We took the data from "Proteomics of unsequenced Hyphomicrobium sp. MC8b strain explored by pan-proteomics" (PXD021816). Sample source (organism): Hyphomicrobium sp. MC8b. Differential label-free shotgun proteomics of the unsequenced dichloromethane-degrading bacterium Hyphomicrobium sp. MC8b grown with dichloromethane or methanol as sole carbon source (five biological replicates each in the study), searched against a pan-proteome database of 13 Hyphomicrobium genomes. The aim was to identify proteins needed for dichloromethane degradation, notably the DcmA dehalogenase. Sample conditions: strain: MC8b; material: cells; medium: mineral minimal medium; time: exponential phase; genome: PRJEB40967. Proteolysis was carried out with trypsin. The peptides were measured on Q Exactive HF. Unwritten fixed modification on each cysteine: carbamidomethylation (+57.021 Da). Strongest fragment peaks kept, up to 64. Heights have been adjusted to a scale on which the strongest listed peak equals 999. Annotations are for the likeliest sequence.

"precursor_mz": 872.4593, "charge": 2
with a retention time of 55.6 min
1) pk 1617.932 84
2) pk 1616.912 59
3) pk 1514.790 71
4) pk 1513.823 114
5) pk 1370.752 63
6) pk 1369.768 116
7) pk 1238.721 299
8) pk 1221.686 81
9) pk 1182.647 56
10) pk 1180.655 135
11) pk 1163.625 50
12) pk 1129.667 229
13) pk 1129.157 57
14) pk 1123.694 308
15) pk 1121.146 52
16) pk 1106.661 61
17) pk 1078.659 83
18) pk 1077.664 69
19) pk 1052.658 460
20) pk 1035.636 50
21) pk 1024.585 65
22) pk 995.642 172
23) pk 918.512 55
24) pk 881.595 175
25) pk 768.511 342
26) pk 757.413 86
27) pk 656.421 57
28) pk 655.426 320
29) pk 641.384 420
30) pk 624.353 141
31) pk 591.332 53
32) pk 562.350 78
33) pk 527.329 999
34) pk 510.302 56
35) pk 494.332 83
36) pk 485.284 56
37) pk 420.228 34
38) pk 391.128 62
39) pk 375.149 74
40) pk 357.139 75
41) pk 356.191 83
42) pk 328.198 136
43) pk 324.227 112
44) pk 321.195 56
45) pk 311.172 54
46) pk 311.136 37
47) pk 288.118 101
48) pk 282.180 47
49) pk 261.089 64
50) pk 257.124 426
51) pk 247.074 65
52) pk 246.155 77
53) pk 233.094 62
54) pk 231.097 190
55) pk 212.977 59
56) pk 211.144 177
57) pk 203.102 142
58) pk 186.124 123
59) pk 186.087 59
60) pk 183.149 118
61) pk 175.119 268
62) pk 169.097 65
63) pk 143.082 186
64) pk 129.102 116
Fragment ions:
| m/z | ion |
|---|---|
| 175.119 | y1 |
| 246.155 | y2 |
| 527.329 | y5 |
| 655.426 | y6 |
| 768.511 | y7 |
| 881.595 | y8 |
| 995.642 | y9 |
| 1052.658 | y10 |
| 1123.694 | y11 |
| 562.350 | y11^2 |
| 1238.721 | y12 |
| 1369.768 | y13 |
| 1513.823 | y15 |
| 757.413 | y15^2 |
| 231.097 | b2 |
| 288.118 | b3 |
| 375.149 | b4 |
| 510.302 | y5-17 |
| 1035.636 | y10-17 |
| 1106.661 | y11-17 |
| 1221.686 | y12-17 |
| 357.139 | b4-18 |
| 203.102 | a2 |
| 169.097 | internal PA |
| 247.074 | internal MD |
| 282.180 | internal PAL |
| 356.191 | internal AGNL |
| 391.128 | internal GSMD |
Best match: TEGSMDAGNLLKPALAR
Assignment confidence: 0.99
Other possibilities: nothing close
Monoisotopic mass: 1742.8985 Da
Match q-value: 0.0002
Observed mass: 1742.904 Da
Order not fixed by the main ion series: T1-E2, P13-L15